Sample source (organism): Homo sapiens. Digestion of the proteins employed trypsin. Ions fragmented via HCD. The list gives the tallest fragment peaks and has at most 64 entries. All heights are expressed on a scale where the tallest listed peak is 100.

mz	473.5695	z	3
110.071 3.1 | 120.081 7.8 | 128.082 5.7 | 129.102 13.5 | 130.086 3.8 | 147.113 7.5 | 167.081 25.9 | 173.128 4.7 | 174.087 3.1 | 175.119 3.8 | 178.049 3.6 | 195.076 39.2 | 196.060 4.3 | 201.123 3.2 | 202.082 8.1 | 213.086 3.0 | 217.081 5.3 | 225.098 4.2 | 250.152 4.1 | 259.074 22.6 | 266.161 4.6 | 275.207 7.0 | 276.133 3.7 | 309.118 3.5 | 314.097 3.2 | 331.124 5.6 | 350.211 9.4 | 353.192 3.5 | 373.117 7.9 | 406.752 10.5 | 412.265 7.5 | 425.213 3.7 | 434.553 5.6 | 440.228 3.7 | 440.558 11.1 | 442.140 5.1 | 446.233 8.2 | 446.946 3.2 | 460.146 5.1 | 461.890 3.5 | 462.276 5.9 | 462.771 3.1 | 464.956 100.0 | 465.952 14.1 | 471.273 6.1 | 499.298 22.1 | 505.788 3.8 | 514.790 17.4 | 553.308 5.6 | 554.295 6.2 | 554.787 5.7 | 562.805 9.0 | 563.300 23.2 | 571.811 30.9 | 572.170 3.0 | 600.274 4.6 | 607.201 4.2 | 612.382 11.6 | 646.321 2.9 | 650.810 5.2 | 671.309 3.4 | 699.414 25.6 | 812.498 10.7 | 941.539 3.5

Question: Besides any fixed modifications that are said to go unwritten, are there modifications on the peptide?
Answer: Yes, the peptide carries oxidation on M2.

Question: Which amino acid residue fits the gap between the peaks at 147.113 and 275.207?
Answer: Here the gap is 128.094, a match for lysine (K) with its residue mass of 128.095.

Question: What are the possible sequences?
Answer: EM(+15.99)NSELSLSHKK
Estimated probability: 99%

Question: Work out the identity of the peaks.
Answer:
147.113 y1
275.207 y2
412.265 y3
499.298 y4
250.152 y4++
612.382 y5
699.414 y6
350.211 y6++
812.498 y7
406.752 y7++
941.539 y8
471.273 y8++
514.790 y9++
571.811 y10++
607.201 b5
129.102 y1-H2O
130.086 y1-NH3
505.788 y9-H2O++
562.805 y10-H2O++
563.300 y10-NH3++
213.086 b2-CH4SO
259.074 b2-H2O
373.117 b3-H2O
460.146 b4-H2O
173.128 int(LS-CO)
174.087 int(NS-CO)
201.123 int(LS)
202.082 int(NS)
217.081 int(SE)
225.098 int(SH)
266.161 int(HK)
331.124 int(NSE)
353.192 int(SHK)
425.213 int(SLSH)
110.071 imm. H

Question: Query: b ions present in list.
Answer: b5.

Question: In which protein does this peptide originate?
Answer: POTE ankyrin domain family member B2 (POTEB2, H3BUK9), residues 470 to 481 (shared; other genes: 1).